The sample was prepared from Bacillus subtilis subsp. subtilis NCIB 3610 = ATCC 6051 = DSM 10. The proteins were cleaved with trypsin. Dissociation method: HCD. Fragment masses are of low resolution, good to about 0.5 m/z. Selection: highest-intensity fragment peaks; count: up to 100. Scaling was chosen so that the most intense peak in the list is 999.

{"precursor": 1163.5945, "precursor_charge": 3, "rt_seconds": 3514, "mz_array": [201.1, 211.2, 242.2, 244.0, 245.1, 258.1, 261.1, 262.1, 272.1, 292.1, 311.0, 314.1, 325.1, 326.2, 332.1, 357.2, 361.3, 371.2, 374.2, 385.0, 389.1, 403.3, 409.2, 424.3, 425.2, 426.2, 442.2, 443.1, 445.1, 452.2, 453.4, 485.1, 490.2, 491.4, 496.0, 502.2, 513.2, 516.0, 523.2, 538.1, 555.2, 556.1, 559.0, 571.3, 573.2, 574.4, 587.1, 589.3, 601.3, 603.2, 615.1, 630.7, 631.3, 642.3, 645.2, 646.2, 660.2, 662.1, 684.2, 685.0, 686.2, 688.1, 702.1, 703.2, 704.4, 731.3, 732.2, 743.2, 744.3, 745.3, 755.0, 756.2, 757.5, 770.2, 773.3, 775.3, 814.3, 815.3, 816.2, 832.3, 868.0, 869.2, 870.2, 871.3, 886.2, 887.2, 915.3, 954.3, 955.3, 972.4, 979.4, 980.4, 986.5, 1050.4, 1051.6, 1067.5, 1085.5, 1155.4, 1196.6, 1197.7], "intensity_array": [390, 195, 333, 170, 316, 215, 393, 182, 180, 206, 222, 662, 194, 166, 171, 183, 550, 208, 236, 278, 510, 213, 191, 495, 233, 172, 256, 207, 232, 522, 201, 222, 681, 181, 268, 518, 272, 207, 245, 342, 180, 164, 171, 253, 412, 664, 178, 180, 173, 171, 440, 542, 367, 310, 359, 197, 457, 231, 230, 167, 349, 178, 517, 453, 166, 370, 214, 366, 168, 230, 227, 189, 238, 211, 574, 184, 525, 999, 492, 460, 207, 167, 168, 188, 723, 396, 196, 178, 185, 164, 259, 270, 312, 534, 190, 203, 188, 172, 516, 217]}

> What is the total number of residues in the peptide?
Number of residues: 34.

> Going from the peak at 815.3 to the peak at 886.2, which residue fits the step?
They sit 70.9 apart, and that matches alanine (A) (residue mass 71.0).

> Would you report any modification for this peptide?
Yes, it bears oxidation on M26.

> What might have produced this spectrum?
AEIMEQIAPSGPIYQAGTLSGNPLAM[+15.9949]TAGLETLK (99%)

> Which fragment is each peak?
b2 = 201.1 | y2-H2O = 242.2 | b3 = 314.1 | y3 = 361.3 | b4 = 445.1 | y4 = 490.2 | y5 = 603.2 | y6 = 660.2 | b6-H2O = 684.2 | b6 = 702.1 | y7 = 731.3 | y7 iso1 = 732.2 | b7 = 815.3 | b7 iso1 = 816.2 | y8 = 832.3 | b8 = 886.2 | b8 iso1 = 887.2 | y9 = 979.4 | y10 = 1050.4 | y10 iso1 = 1051.6